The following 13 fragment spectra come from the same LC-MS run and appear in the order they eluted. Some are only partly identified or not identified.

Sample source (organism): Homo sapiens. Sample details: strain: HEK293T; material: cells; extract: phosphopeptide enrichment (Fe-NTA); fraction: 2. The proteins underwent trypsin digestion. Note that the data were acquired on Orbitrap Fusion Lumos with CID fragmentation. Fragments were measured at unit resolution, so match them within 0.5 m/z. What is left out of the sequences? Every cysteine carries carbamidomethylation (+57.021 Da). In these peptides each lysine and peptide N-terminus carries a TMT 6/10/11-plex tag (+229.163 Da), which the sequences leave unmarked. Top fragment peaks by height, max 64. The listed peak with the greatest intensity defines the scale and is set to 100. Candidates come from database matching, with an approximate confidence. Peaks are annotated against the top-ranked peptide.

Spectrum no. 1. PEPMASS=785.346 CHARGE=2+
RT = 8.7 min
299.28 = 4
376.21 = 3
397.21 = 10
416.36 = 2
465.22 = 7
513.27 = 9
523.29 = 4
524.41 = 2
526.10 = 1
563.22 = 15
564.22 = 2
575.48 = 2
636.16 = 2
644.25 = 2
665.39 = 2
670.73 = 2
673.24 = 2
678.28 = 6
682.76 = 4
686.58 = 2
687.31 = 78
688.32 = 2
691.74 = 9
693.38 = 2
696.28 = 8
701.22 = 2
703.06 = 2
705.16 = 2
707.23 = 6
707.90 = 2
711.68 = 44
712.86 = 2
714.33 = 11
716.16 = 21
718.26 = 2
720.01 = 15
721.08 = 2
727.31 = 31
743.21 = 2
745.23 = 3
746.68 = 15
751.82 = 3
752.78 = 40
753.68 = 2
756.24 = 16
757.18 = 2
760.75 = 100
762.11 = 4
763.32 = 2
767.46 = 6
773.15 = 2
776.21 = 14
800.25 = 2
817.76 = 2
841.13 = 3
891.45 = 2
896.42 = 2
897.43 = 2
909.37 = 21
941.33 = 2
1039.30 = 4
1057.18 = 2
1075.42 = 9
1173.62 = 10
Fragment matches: 513.27 y5+, 711.68 y7+ +PT, 909.37 y9+ +PT, 1173.62 y11+ +PS(+79.97), 397.21 b1+ +S(+79.97), 891.45 y9-H2O+, 1075.42 y11-H3PO4+, 563.22 b3-H3PO4+, 1039.30 b7-H2O+, 776.21 prec-H2O++, 564.22 b3-H3PO4+ M+1, 712.86 y7+ M+1
What it could be:
* S(+79.97)PS(+79.97)PTPTPGPSR (0.85)
Mods: phosphorylation on S1 and phosphorylation on S3
Bond coverage: 4 of 11
Residues the ladder does not order: P2-S3, P4-T5, P6-T7, P8-R12

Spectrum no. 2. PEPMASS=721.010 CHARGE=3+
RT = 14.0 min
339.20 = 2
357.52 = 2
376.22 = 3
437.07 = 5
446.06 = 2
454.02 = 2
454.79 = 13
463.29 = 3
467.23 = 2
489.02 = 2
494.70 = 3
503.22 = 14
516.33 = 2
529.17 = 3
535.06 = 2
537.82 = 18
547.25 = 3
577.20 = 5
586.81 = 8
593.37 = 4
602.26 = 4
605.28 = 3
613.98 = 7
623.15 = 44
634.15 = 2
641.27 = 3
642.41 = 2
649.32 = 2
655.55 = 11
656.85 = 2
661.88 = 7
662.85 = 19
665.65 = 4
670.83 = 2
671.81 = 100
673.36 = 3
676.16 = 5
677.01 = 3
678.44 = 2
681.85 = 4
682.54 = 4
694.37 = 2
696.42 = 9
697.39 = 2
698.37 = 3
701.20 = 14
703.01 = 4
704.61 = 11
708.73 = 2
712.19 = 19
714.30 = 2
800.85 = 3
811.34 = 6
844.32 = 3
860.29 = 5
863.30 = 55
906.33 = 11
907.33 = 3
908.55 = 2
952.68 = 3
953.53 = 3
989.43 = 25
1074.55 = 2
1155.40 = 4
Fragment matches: 376.22 y1+ +K, 463.29 y2+ +S, 577.20 y3+ +N, 811.34 y5+ +PH, 454.79 y6++ +P, 586.81 y8++ +PS(+79.97), 547.25 b3+ +EST, 860.29 b6+ +PSE, 989.43 b7+ +E, 696.42 y4-H2O+, 1074.55 y8-H3PO4+, 537.82 y8-H3PO4++, 602.26 y9-H3PO4++, 800.85 b13-H3PO4++, 844.32 b14-H3PO4++, 697.39 y4-H2O+ M+1
What it could be:
* ESTPSEEPS(+79.97)PPHNSK (0.99)
Mods: phosphorylation on S9
Bond coverage: 8 of 14
Residues the ladder does not order: E1-T3, P4-E6, P8-S9, P11-H12

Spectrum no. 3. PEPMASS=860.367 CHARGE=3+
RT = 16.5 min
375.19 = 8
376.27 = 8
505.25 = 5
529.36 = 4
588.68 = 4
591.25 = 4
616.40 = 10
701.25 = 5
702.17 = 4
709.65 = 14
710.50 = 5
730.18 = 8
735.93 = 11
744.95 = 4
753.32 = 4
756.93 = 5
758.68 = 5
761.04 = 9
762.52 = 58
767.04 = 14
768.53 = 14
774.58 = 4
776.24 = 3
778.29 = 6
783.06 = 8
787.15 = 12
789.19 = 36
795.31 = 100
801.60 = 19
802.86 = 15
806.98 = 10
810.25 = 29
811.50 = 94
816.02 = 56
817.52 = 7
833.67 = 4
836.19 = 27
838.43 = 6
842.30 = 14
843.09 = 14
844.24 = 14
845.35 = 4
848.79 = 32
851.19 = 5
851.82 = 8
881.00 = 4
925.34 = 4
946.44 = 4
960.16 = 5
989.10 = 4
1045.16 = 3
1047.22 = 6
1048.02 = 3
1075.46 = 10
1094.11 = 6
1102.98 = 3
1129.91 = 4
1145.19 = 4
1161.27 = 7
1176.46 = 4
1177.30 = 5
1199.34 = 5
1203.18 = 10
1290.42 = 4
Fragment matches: 375.19 y3+ +AER, 591.25 y5+ +SE, 960.16 y8+ +S(+79.97)SD, 1047.22 y9+ +S, 1161.27 y10+ +N, 817.52 y14++, 925.34 y16++ +ES, 616.40 b4+, 730.18 b5+ +N, 946.44 b7+ +ES, 1075.46 b8+ +E, 1176.46 b9+ +T, 709.65 b11++ +NQ, 767.04 b12++ +N, 810.25 b13++ +S, 1102.98 b18++, 1203.18 b20++ +AE, 776.24 y7-NH3+, 768.53 y14-H3PO4++, 842.30 b6-NH3+, 801.60 b13-H2O++, 376.27 a2+
What it could be:
* SSLVNESETNQNSS(+79.97)SDSEAER (0.45)
* SSLVNESETNQNSSS(+79.97)DSEAER (0.40)
* SSLVNESETNQNSSSDS(+79.97)EAER (0.05)
* SSLVNESETNQNS(+79.97)SSDSEAER (0.05)

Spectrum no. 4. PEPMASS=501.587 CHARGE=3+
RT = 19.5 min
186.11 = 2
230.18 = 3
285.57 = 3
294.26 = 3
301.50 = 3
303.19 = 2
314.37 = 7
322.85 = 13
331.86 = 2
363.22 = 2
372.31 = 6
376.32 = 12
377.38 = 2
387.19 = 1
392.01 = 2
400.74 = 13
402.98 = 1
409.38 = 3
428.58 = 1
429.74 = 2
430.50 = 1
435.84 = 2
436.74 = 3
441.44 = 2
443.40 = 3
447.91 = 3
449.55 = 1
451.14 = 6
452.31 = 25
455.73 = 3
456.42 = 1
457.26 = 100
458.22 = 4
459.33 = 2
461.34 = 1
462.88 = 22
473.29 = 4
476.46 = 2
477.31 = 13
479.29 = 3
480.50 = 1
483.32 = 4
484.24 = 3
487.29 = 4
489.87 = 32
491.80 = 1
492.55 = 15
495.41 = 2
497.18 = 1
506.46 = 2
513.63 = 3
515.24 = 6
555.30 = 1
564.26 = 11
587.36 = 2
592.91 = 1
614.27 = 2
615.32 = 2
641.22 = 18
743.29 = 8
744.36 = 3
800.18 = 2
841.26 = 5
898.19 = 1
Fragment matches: 376.32 y1+ +K, 477.31 y2+ +T, 841.26 b5+, 564.26 b8++ +GQT, 322.85 y4-H2O++, 614.27 b4-H3PO4+, 743.29 b5-H3PO4+, 372.31 b5-H3PO4++, 400.74 b6-H3PO4++, 515.24 b8-H3PO4++, 377.38 y1+ M+1, 744.36 b5-H3PO4+ M+1
What it could be:
* DLS(+79.97)SEGQTK (0.45)
* DLSS(+79.97)EGQTK (0.45)

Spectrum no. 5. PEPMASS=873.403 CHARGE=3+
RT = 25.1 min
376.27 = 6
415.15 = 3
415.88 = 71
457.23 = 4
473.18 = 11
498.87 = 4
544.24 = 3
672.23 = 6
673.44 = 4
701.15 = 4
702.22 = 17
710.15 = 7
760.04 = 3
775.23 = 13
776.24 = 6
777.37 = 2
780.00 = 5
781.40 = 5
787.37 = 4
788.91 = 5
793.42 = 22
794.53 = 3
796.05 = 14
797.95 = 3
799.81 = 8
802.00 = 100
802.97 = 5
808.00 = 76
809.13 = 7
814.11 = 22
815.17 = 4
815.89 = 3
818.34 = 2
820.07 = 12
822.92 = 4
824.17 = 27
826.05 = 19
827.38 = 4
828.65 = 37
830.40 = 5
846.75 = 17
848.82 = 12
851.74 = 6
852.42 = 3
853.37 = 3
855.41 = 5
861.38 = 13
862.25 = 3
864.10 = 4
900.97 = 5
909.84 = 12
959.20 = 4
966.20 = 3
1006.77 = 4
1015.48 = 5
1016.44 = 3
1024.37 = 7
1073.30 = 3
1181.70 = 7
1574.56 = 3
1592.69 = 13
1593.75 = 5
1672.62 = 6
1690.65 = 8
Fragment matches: 376.27 y1+ +K, 830.40 y3+ +PK, 415.88 y3++, 775.23 y9++, 818.34 y10++ +S, 846.75 y11++ +G, 959.20 y13++ +GS(+79.97), 473.18 b3+ +GAD, 702.22 b5+ +ND, 457.23 y4-H3PO4++, 797.95 y11-H3PO4++, 909.84 y13-H3PO4++, 1690.65 b15-H3PO4+
What it could be:
* GADNDGS(+79.97)GSESGYTT(+79.97)PKK (0.75)
* GADNDGS(+79.97)GSESGYT(+79.97)TPKK (0.05)
* GADNDGS(+79.97)GSES(+79.97)GYTTPKK (0.05)

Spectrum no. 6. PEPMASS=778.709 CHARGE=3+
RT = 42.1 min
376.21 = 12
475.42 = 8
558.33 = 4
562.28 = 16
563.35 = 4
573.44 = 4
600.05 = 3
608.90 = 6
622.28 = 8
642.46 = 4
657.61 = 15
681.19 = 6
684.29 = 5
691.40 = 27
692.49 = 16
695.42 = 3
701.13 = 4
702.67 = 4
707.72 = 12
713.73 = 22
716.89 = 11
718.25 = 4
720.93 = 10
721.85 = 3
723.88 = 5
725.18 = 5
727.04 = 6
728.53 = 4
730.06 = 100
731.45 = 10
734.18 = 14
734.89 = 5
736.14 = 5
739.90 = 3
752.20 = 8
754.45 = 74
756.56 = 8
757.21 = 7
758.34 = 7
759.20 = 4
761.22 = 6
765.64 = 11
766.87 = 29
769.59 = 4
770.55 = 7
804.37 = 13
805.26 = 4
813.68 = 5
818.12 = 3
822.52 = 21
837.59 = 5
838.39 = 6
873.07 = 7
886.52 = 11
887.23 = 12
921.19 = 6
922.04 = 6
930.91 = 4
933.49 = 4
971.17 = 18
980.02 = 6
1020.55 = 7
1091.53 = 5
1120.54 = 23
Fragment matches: 376.21 y1+ +K, 475.42 y2+ +V, 562.28 y3+ +S, 691.40 y4+ +E, 804.37 y5+ +I, 933.49 y6+ +E, 1020.55 y7+ +S, 1091.53 y8+ +A, 739.90 y12++, 657.61 b10++, 765.64 b12++ +SE, 822.52 b13++ +I, 887.23 b14++ +E, 980.02 b16++ +SV, 573.44 b9-H3PO4++, 608.90 b10-H3PO4++, 716.89 b12-H3PO4++, 930.91 b16-H3PO4++, 563.35 y3+ M+1, 692.49 y4+ M+1, 805.26 y5+ M+1
What it could be:
* RSS(+79.97)DTSGNEASEIESVK (0.30)
* RS(+79.97)SDTSGNEASEIESVK (0.30)
* RSSDTS(+79.97)GNEASEIESVK (0.20)
* RSSDT(+79.97)SGNEASEIESVK (0.15)

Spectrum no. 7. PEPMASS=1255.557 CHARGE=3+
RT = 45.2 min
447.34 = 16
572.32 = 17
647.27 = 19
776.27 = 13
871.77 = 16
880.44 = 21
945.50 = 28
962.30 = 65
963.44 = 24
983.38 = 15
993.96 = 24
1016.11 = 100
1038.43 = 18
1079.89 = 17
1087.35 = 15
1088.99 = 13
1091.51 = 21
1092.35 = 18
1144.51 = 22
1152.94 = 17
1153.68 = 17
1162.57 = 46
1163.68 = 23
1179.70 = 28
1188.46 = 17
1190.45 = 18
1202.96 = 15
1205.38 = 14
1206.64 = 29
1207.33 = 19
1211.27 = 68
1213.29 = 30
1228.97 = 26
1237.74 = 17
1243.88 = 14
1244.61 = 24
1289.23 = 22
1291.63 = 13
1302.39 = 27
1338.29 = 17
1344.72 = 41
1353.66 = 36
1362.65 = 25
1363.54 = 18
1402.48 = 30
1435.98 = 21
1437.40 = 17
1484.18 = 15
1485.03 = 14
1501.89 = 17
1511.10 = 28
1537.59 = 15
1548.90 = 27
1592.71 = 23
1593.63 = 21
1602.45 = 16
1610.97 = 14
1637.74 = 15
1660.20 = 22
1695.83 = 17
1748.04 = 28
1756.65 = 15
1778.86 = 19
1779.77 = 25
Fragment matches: 447.34 y2+ +AK, 647.27 y4+ +AE, 776.27 y5+ +E, 962.30 y7+ +GE, 1091.51 y8+ +E, 1162.57 y9+ +A, 1291.63 y10+ +E, 1362.65 y11+ +A, 1592.71 y13+ +TE, 1778.86 y15+ +GE, 1484.18 y23++, 993.96 b13++, 1087.35 b15++ +GE, 1237.74 b18++ +TEA, 1302.39 b19++ +E, 1402.48 b21++ +AE, 1144.51 y9-H2O+, 1344.72 y11-H2O+, 572.32 b4-H3PO4+, 880.44 b12-H3PO4++, 1152.94 b17-H3PO4++, 1188.46 b18-H3PO4++, 1610.97 b26-H3PO4++, 963.44 y7+ M+1, 1092.35 y8+ M+1, 1163.68 y9+ M+1, 1363.54 y11+ M+1, 1593.63 y13+ M+1, 1779.77 y15+ M+1
What it could be:
* EGSS(+79.97)EKEEGEQEEGETEAEAEGEEAEAK (0.50)
* EGS(+79.97)SEKEEGEQEEGETEAEAEGEEAEAK (0.45)

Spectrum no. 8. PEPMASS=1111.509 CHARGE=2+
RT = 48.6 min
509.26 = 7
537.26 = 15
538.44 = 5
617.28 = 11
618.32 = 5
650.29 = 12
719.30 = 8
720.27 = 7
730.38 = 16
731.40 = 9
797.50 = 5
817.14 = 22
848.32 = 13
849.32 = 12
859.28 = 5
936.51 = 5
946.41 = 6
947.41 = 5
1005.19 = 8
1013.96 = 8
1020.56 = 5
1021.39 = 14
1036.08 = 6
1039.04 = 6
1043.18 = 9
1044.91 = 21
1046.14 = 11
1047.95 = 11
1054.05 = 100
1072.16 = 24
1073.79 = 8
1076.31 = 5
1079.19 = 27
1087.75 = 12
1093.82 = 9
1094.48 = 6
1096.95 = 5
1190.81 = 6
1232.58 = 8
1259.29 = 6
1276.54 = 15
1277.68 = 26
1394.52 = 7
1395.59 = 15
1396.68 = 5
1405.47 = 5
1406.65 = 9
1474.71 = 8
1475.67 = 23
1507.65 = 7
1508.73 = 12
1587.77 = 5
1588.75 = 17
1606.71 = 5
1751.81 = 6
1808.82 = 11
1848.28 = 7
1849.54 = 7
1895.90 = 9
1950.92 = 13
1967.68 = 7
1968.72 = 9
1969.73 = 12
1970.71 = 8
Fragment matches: 617.28 y5+, 730.38 y6+ +I, 859.28 y7+ +E, 1276.54 y11+, 1405.47 y12+ +E, 537.26 b3+ +SGY, 650.29 b4+ +I, 1474.71 y13-H3PO4+, 719.30 b5-H3PO4+, 848.32 b6-H3PO4+, 1394.52 b11-H3PO4+, 1507.65 b12-H3PO4+, 509.26 a3+, 538.44 b3+ M+1, 618.32 y5+ M+1, 731.40 y6+ M+1
What it could be:
* SGYIS(+79.97)ESENSEISQQVR (0.90)
* SGYISES(+79.97)ENSEISQQVR (0.10)
Mods: phosphorylation on S5
Bond coverage: 7 of 16
Residues the ladder does not order: S1-Y3, S7-S10, S13-R17

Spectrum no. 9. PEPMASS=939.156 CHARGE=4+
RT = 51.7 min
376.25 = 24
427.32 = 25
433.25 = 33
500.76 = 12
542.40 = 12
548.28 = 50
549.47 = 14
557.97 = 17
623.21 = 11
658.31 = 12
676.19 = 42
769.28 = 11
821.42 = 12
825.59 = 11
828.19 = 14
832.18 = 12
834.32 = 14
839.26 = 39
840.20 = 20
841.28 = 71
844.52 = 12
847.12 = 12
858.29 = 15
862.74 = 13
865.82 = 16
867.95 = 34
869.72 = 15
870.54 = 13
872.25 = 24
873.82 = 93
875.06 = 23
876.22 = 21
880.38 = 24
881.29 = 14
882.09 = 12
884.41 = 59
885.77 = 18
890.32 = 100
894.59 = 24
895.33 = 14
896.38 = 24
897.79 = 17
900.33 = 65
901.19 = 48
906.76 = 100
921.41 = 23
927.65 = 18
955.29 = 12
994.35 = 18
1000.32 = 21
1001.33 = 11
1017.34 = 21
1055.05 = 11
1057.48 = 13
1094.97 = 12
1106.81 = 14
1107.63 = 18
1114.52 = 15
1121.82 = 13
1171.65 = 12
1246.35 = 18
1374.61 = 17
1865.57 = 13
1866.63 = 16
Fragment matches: 376.25 y1+ +K, 433.25 y2+ +G, 548.28 y3+ +D, 676.19 y4+ +Q, 839.26 y5+ +Y, 880.38 y15++, 994.35 y17++ +VE, 1106.81 y19++ +PQ, 872.25 b6+, 1000.32 b7+ +Q, 500.76 b7++, 1057.48 b8+ +G, 1374.61 b11+ +GME, 1865.57 b15+, 884.41 b15-H3PO4++, 1171.65 b21-H3PO4++, 549.47 y3+ M+1, 840.20 y5+ M+1, 1001.33 b7+ M+1, 1866.63 b15+ M+1
What it could be:
* LAQDSQQGGMES(+79.97)PQVEADSGDGDSSEYQDGK (0.95)
Mods: phosphorylation on S12
Bond coverage: 13 of 30
Residues the ladder does not order: L1-Q6, G9-E11, P13-Q14, A17-E26

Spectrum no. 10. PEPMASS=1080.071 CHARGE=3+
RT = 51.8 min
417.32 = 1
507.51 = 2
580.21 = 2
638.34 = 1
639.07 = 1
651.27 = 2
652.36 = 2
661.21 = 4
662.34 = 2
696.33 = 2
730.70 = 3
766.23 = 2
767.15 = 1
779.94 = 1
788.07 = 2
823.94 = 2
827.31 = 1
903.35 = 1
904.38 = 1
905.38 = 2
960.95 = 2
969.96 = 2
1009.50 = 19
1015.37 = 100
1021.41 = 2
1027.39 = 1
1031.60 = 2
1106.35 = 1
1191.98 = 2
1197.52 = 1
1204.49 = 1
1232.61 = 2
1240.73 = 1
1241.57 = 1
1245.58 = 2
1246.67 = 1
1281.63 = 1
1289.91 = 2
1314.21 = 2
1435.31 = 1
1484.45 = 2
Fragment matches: 651.27 y5+, 766.23 y6+ +D, 1289.91 y20++, 661.21 b4+, 730.70 y12-H3PO4++, 788.07 y13-H3PO4++, 1009.50 y16-H2O++, 827.31 b6-H3PO4+, 662.34 b4+ M+1, 767.15 y6+ M+1
What it could be:
* EGMNPS(+79.97)YDEYADS(+79.97)DEDQHDAYLER (0.50)
* EGMNPSYDEY(+79.97)ADS(+79.97)DEDQHDAYLER (0.30)
* EGMNPSY(+79.97)DEYADS(+79.97)DEDQHDAYLER (0.10)
* EGMNPS(+79.97)Y(+79.97)DEYADSDEDQHDAYLER (0.05)

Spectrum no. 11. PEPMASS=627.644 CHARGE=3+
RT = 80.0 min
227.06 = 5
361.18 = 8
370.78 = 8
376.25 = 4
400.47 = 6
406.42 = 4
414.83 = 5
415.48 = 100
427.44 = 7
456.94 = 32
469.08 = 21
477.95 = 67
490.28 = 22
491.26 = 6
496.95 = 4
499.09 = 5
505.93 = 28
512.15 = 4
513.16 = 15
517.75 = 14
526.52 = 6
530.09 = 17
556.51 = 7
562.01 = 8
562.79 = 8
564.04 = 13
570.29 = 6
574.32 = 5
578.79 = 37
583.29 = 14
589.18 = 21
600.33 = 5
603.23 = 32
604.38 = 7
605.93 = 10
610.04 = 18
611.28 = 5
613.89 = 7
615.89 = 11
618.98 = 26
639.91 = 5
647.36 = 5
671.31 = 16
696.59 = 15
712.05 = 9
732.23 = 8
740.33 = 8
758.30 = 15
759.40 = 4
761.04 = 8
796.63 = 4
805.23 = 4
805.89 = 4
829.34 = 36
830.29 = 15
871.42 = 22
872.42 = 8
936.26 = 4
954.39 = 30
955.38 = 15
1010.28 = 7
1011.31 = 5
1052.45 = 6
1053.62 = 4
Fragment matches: 361.18 y3+ +ADR, 490.28 y4+ +E, 603.23 y5+ +I, 732.23 y6+ +E, 829.34 y7+ +P, 415.48 y7++, 1010.28 y8+ +T(+79.97), 505.93 y8++, 562.01 y9++ +L, 605.93 y10++ +S, 671.31 b4+, 758.30 b5+ +S, 871.42 b6+ +L, 1052.45 b7+ +T(+79.97), 639.91 b9++ +PE, 696.59 b10++ +I, 456.94 y8-H3PO4++, 513.16 y9-H3PO4++, 740.33 b5-H2O+, 954.39 b7-H3PO4+, 477.95 b7-H3PO4++, 517.75 b7-H2O++, 647.36 b10-H3PO4++, 712.05 b11-H3PO4++, 491.26 y4+ M+1, 604.38 y5+ M+1, 759.40 b5+ M+1, 830.29 y7+ M+1, 872.42 b6+ M+1, 955.38 b7-H3PO4+ M+1, 1011.31 y8+ M+1, 1053.62 b7+ M+1
What it could be:
* VLNDSLT(+79.97)PEIEADR (0.95)
Mods: phosphorylation on T7
Bond coverage: 8 of 13
Residues the ladder does not order: V1-D4, A12-R14

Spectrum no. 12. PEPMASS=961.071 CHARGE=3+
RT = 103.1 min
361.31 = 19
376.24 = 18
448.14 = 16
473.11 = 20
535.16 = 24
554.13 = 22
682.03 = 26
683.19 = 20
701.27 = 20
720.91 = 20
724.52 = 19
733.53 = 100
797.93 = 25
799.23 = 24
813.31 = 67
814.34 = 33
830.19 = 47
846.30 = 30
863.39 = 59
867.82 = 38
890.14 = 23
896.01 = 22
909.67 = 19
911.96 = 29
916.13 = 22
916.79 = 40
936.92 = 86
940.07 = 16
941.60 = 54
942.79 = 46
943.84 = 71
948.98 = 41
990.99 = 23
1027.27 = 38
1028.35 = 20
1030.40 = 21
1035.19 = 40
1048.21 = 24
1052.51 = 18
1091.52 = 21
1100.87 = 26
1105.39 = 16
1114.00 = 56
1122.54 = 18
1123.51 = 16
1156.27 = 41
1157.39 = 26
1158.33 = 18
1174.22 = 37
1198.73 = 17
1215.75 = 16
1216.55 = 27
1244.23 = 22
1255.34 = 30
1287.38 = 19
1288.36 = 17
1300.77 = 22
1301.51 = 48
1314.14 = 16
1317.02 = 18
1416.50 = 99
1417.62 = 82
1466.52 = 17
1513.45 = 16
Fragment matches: 448.14 y4+, 535.16 y5+ +S, 682.03 y6+ +M(+15.99), 813.31 y7+ +M, 1027.27 y9+ +DV, 1156.27 y10+ +E, 1255.34 y11+ +V, 733.53 y13++ +PI, 797.93 y14++ +E, 799.23 b5+, 1287.38 b9+, 1416.50 b10+ +E, 1513.45 b11+ +P, 863.39 b13++ +IV, 1035.19 b16++ +EDV, 1100.87 b17++ +M, 1174.22 b18++ +M(+15.99), 701.27 b5-H3PO4+, 830.19 b6-H3PO4+, 1091.52 b17-H2O++, 814.34 y7+ M+1, 1028.35 y9+ M+1, 1157.39 y10+ M+1, 1288.36 b9+ M+1, 1417.62 b10+ M+1
What it could be:
* GTS(+79.97)LMEDDEEPIVEDVMM(+15.99)SSEGR (0.65)
* GT(+79.97)SLMEDDEEPIVEDVMM(+15.99)SSEGR (0.30)
* GT(+79.97)SLMEDDEEPIVEDVM(+15.99)MSSEGR (0.05)

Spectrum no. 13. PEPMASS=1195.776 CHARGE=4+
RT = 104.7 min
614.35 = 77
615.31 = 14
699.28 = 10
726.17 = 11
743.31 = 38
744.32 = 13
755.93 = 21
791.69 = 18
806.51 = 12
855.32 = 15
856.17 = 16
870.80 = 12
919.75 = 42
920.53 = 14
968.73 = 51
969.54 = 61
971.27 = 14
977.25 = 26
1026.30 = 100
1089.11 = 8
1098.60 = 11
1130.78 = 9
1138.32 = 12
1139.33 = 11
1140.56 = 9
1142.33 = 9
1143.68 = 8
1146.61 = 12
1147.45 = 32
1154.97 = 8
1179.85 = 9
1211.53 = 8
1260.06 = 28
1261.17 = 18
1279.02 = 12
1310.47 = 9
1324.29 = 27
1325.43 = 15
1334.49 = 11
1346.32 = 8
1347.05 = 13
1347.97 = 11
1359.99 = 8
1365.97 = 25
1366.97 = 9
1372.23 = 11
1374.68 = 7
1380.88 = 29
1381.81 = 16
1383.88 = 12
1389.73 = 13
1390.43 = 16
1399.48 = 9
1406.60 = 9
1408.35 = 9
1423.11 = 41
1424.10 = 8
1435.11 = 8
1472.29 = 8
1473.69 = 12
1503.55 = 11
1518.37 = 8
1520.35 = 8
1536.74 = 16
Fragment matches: 614.35 y5+, 743.31 y6+ +E, 856.17 y7+ +L, 971.27 y8+ +D, 1346.32 y11+ +DEM, 1365.97 y23++, 1472.29 y25++ +VN, 699.28 b10++, 755.93 b11++ +L, 855.32 b13++ +AQ, 968.73 b15++ +QV, 1026.30 b16++ +N, 1260.06 b20++, 1324.29 b21++ +Q, 1380.88 b22++ +L, 1473.69 b24++ +GE, 726.17 y6-NH3+, 806.51 b13-H3PO4++, 1211.53 b20-H3PO4++, 1359.99 b23-H3PO4++, 919.75 b14++ or b15-H3PO4++, 615.31 y5+ M+1, 744.32 y6+ M+1
What it could be:
* SDAS(+79.97)REELAELAQQVNPEEIQLGEDEDEDEMDLEPNEVR (0.65)
* S(+79.97)DASREELAELAQQVNPEEIQLGEDEDEDEMDLEPNEVR (0.35)